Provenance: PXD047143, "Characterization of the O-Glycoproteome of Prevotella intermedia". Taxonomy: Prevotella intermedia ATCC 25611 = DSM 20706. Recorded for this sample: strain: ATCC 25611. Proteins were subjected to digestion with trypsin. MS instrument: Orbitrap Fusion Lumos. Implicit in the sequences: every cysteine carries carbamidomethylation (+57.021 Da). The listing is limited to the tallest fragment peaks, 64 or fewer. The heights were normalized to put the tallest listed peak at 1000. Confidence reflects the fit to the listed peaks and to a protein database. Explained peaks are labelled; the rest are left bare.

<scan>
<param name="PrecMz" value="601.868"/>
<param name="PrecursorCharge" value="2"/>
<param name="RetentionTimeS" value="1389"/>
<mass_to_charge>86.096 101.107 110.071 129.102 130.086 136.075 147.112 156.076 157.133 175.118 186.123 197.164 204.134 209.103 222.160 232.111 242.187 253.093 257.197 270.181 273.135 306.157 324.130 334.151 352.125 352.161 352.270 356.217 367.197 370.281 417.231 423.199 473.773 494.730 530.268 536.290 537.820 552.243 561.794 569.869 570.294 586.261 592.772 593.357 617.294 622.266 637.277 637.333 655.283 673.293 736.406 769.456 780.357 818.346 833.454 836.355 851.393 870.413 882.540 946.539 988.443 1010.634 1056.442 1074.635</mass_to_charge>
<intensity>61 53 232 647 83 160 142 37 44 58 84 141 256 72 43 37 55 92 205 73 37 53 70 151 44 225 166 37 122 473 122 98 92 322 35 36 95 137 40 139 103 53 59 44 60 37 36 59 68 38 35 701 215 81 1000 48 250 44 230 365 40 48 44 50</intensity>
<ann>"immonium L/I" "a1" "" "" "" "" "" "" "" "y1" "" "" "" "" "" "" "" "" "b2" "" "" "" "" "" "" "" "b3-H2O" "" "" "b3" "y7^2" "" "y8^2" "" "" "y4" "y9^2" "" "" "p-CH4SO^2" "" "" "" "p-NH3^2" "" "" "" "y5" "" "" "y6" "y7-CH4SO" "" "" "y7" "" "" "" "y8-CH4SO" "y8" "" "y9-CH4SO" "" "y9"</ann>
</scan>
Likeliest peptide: KKLPVTTM(+15.99)LR [confident]
Molecular formula: C53H99N15O14S
Matched intensity: 46%
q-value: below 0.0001
Organism: Prevotella intermedia
Looks chimeric with: VDHAYSYYGK (2+, m/z 601.78): 147.11 y1 | 204.13 y2 | 352.16 b3 | 367.20 y3 | 423.20 b4 | 586.26 b5 | 617.29 y5 | 673.29 b6 | 780.36 y6 | 836.36 b7 | 851.39 y7 | 1056.44 b9